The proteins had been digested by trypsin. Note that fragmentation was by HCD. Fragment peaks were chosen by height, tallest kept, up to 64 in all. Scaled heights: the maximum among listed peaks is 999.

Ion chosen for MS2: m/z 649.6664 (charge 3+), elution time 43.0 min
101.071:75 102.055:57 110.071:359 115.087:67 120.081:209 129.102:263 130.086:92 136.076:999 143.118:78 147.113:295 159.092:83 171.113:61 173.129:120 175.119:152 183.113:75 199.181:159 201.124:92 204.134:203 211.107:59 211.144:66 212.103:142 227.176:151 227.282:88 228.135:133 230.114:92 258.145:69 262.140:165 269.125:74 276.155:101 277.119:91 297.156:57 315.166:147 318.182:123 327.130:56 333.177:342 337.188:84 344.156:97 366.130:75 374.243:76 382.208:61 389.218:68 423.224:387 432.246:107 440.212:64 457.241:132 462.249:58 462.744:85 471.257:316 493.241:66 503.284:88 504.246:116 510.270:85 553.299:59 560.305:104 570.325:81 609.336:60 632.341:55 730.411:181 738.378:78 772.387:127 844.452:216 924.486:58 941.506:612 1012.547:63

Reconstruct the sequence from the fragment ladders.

The precursor's neutral mass is 1945.977 Da, given m/z 649.6664 and charge 3+.

y series, C-terminal end first, starting from the mass of water plus a proton (19.018):
y1 147.113: +128.095 = K
y2 204.134: +57.021 = G
y3 333.177: +129.043 = E
y4 432.246: +99.069 = V
y5 560.305: +128.059 = Q
y7 730.411: +170.106 = a gap that may be A + V, or G + L/I (this step gives no order)
y8 844.452: +114.041 = N
y9 941.506: +97.054 = P
y10 1012.547: +71.041 = A
From the final y ion to the full peptide (MH+): 934.44 = a stretch of undetermined residues

b ladder, read from the N-terminal end, beginning with a proton (1.007):
b2 228.135: +227.128 = a gap that may be A + R, or L/I + N, or Q + V (this step gives no order)
b3 315.166: +87.031 = S
b5 457.241: +142.075 = a gap consistent with A + A
b6 570.325: +113.084 = L/I
b8 772.387: +202.062 = a gap that may be A + M, or C + V, or D + S (this step gives no order)

b 772.387 plus y 1012.547 differs from the neutral mass plus two protons by 163.06 = Y

Together the steps give [227.128]S[142.075]L[202.062]YAPN[170.106]QVEGK, with each open stretch written as its mass. Read L as L or I.

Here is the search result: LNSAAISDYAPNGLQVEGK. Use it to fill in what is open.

227.128: LN, 227.127 by calculation
142.075: AA, 142.074 by calculation
202.062: SD, 202.059 by calculation
170.106: GL, 170.106 by calculation
The peptide's calculated mass is 1945.975 Da.

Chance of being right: 0.99
Marked peaks: 101.071 Q immonium | 102.055 E immonium | 129.102 y1-H2O | 130.086 y1-NH3 | 136.076 Y immonium | 143.118 GL-CO internal | 147.113 y1 | 171.113 GL internal | 173.129 IS-CO internal | 183.113 IS-H2O internal | 201.124 IS internal | 204.134 y2 | 211.107 b2-NH3 | 212.103 PN internal | 228.135 b2 | 230.114 SAA internal | 269.125 PNG internal | 297.156 b3-H2O | 315.166 b3 | 333.177 y3 | 344.156 NSAA internal | 366.130 SDY internal | 382.208 PNGL internal | 432.246 y4 | 440.212 b5-NH3 | 457.241 b5 | 462.249 y9-H2O++ | 462.744 y9-NH3++ | 471.257 y9++ | 510.270 PNGLQ internal | 553.299 b6-NH3 | 560.305 y5 | 570.325 b6 | 609.336 PNGLQV internal | 730.411 y7 | 772.387 b8 | 844.452 y8 | 924.486 y9-NH3 | 941.506 y9 | 1012.547 y10